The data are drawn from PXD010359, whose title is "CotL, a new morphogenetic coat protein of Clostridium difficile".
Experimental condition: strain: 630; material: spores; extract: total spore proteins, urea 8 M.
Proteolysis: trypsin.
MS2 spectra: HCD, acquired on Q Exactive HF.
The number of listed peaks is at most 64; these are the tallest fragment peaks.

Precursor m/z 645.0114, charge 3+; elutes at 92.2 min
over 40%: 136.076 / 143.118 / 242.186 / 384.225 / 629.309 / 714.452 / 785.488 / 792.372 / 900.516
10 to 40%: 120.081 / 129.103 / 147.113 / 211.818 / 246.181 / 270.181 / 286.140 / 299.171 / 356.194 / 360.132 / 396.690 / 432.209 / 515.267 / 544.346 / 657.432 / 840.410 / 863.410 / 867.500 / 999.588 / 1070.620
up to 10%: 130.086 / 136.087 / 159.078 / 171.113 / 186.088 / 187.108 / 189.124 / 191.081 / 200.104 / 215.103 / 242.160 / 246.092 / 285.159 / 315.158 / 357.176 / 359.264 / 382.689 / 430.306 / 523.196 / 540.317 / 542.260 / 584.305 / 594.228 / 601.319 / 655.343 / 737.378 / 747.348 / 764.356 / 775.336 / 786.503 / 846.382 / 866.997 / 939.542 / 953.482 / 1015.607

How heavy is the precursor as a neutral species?
Mass (neutral) 1932.012 Da, computed as (m/z − 1.00728) × 3.

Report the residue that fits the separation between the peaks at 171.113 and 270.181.
The separation is 99.068, consistent with valine (V) at residue mass 99.068.

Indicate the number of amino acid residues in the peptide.
Number of residues: 18.

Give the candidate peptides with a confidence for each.
(+57.02)-IVNMNYAAVDAGINALVK
Reliability: highly likely, 90%
Other possibilities: n/a

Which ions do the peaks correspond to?
147.113 → y1
246.181 → y2
359.264 → y3
430.306 → y4
544.346 → y5
657.432 → y6
714.452 → y7
785.488 → y8
900.516 → y9
999.588 → y10
1070.620 → y11
171.113 → b1
270.181 → b2
384.225 → b3
515.267 → b4
629.309 → b5
792.372 → b6
863.410 → b7
129.103 → y1-H2O
130.086 → y1-NH3
846.382 → b7-NH3
143.118 → a1
242.186 → a2
186.088 → internal NA
187.108 → internal VD-CO
215.103 → internal VD
246.092 → internal NM
285.159 → internal GIN
286.140 → internal AVD
299.171 → internal INA
356.194 → internal AGIN
357.176 → internal AAVD
360.132 → internal NMN
523.196 → internal NMNY
136.076 → imm. Y

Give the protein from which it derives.
Pyruvate:ferredoxin oxidoreductase (pfo, Q183B6), residues 596 to 613.

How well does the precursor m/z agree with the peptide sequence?
Using the theoretical m/z of 645.0119, one obtains an error of -0.8 ppm.

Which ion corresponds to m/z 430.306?
mz=430.306; ion=y4; description=the last 4 residues (ALVK), charge 1+